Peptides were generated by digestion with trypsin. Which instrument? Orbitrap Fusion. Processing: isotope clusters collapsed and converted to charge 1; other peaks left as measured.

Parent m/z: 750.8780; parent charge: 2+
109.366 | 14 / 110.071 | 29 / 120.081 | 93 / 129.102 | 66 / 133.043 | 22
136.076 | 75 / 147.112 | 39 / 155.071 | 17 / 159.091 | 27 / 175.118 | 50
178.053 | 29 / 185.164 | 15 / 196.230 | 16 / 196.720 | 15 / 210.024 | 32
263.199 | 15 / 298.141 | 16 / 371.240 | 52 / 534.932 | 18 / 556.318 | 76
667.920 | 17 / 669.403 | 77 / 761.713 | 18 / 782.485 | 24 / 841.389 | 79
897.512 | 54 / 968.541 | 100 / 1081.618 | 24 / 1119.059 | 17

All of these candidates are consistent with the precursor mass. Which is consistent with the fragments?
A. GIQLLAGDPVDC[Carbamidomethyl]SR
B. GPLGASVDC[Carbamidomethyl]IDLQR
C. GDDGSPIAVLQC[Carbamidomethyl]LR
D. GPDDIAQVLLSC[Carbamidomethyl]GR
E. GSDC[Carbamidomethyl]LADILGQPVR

(E)

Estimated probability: 0.99
What each peak is: y9 968.54 | y6 669.40 | y5 556.32 | y8 897.51 | y3 371.24 | y1 175.12 | y7 782.49 | imm C(cam) 133.04